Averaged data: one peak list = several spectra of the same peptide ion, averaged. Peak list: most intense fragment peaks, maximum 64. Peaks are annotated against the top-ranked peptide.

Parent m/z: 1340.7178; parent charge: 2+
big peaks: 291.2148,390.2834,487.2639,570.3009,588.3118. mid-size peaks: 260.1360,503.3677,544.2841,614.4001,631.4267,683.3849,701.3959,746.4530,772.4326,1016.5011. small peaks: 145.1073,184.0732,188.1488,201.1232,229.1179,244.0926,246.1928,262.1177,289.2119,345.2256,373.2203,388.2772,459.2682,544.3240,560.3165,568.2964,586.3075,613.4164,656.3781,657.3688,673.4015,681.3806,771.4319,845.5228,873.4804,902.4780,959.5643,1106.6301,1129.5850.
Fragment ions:
  145.1073 intact tag
  201.1232 internal-LS
  229.1179 internal-DL
  244.0926 internal-DQ
  260.1360 b1
  262.1177 internal-FN
  291.2148 y1
  345.2256 a2
  373.2203 b2
  390.2834 y2
  459.2682 a3
  487.2639 b3
  503.3677 y3
  560.3165 a4
  570.3009 b4-H2O
  588.3118 b4
  613.4164 y4-H2O
  614.4001 y4-NH3
  631.4267 y4
  673.4015 a5
  683.3849 b5-H2O
  701.3959 b5
  746.4530 y5
  772.4326 b6
  845.5228 y6
  959.5643 y7
  1016.5011 b8
  1106.6301 y8
  1129.5850 b9
Best hit: [iTRAQ4plex]-DLNTLAEDLLSSGTFNVDQIVK[iTRAQ4plex]
Confidence: near certain, 99%
Modified residues: an iTRAQ 4-plex tag on the N-terminus and an iTRAQ 4-plex tag on K22 | Elemental formula: C112[13C]6H194N28[15N]2O40 | Calculated mass: 2679.4211 Da | Share of listed intensity explained: 89% | Bond coverage: 16 of 21 | Stretches of unproven order: E7-D8, L10-T14

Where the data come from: In terms of species, the sample is from Plasmodium falciparum. Note that fragmentation was by HCD.